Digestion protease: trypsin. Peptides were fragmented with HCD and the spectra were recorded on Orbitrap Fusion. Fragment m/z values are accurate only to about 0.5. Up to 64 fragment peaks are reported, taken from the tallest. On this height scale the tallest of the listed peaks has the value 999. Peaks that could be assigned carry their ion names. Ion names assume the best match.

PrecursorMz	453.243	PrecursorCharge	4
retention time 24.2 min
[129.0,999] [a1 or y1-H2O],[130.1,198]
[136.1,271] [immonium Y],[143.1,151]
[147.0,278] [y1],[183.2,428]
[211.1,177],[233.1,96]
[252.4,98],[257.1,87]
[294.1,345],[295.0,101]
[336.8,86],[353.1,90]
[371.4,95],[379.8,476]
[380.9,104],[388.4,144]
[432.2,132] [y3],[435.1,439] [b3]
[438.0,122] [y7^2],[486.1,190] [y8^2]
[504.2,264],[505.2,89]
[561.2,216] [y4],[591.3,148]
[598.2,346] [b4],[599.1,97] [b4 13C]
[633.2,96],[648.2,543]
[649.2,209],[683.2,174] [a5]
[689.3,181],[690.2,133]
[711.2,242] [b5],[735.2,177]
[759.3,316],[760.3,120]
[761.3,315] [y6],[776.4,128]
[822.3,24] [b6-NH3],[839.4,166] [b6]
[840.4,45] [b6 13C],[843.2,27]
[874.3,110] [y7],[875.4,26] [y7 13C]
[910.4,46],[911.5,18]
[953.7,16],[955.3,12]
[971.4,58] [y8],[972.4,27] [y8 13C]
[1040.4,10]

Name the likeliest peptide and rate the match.
RYDYLKPIAEEERK - 0.99

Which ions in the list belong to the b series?
b3, b4, b5 and b6.

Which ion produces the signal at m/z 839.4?
Peak m/z 839.4 -> b6: the first 6 residues (RYDYLK), charge 1+.

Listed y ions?
y1, y3, y4, y6, y7 and y8.